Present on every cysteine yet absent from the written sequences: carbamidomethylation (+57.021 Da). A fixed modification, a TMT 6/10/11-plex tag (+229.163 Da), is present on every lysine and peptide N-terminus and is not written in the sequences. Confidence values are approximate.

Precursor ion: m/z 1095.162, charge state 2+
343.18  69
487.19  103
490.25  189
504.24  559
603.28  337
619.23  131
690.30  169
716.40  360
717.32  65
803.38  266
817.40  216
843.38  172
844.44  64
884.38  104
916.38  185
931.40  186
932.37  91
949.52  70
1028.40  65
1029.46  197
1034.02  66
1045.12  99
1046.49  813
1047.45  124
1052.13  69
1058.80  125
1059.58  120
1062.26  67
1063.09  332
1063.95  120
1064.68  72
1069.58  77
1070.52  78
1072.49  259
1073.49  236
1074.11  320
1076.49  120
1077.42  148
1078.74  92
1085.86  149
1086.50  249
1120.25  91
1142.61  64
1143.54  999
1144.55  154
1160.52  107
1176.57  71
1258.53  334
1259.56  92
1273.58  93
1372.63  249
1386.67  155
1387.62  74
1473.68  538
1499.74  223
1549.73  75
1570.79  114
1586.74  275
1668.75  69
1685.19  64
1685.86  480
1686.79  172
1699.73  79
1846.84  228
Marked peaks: 504.24 [y2 +QK], 619.23 [y3 +D], 690.30 [y4 +A], 803.38 [y5 +L], 916.38 [y6 +L], 1143.54 [y8 +NL], 1258.53 [y9 +N[Deamidated]], 1372.63 [y10 +N], 1473.68 [y11 +T], 1586.74 [y12 +L], 1699.73 [y13 +L], 1846.84 [y14 +F], 343.18 [b1 +I], 490.25 [b2 +F], 603.28 [b3 +L], 716.40 [b4 +L], 817.40 [b5 +T], 931.40 [b6 +N], 1046.49 [b7 +N[Deamidated]], 1160.52 [b8 +N], 1273.58 [b9 +L], 1386.67 [b10 +L], 1499.74 [b11 +L], 1570.79 [b12 +A], 1685.86 [b13 +D], 487.19 [y2-NH3], 1028.40 [b7-H2O], 1142.61 [b8-H2O], 1668.75 [b13-NH3], 1029.46 [y7 or b7-NH3], 1085.86 [precursor-H2O²⁺], 717.32 [b4 13C], 932.37 [b6 13C], 1047.45 [b7 13C], 1144.55 [y8 13C], 1259.56 [y9 13C], 1387.62 [b10 13C], 1686.79 [b13 13C]
ID: IFLLTNN[Deamidated]NLLLADQK 80%; or IFLLTNNN[Deamidated]LLLADQK 10%
The site of the modification is ambiguous.
Protein: Unconventional myosin-Ib (MYO1B, O43795)
Residues: 1007-1021
Protein's organism: Homo sapiens
Measured neutral mass: 2188.309 Da

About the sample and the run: Sample organism: Homo sapiens. The sample: material: cultured cells (cell lysate); medium: RPMI with 10% FBS. The digest was prepared with trypsin. Run on Orbitrap Fusion Lumos, fragmented with CID. MS2 resolution: low (0.5 m/z tolerance).